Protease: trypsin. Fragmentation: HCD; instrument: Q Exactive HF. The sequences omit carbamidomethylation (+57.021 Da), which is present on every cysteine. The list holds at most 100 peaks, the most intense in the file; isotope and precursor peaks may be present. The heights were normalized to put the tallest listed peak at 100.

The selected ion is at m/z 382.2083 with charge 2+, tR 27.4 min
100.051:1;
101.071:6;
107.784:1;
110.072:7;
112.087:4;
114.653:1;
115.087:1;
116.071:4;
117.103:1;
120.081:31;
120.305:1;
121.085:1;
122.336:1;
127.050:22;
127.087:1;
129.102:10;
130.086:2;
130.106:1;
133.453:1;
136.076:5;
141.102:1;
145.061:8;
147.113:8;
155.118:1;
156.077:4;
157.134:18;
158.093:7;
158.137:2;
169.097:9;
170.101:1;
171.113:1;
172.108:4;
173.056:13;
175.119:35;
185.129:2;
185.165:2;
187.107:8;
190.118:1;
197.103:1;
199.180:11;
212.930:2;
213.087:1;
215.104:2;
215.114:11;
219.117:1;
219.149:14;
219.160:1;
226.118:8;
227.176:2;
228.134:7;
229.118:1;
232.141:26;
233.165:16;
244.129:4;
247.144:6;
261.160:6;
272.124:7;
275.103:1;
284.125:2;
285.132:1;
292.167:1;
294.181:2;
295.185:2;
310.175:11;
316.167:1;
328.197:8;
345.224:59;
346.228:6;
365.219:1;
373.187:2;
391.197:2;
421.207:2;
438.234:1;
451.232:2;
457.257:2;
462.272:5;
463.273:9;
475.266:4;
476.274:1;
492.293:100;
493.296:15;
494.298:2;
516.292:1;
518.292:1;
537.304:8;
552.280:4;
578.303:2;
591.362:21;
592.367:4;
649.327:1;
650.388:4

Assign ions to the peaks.
y1 +R at 175.12, y2 +G at 232.14, y3 +I at 345.22, y4 +F at 492.29, y5 +V at 591.36, b2 +GD at 173.06, b3 +V at 272.12, y1-NH3 at 158.09, y2-NH3 at 215.11, y3-NH3 at 328.20, y4-NH3 at 475.27, a2 at 145.06, a3 at 244.13, int. IG at 171.11, int. DV-CO at 187.11, int. DV at 215.10, int. VF-CO at 219.15, int. FI-CO at 233.17, int. VF at 247.14, int. FI at 261.16, immonium R-NH3 at 112.09, immonium F at 120.08, immonium F M+1 at 121.09, y3 M+1 at 346.23, y4 M+1 at 493.30, y4 M+2 at 494.30, y5 M+1 at 592.37

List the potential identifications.
GDVFIGR (confident, 98%)

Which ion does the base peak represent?
Assignment for m/z 492.293: y4, i.e. the last 4 residues (FIGR), charge 1+.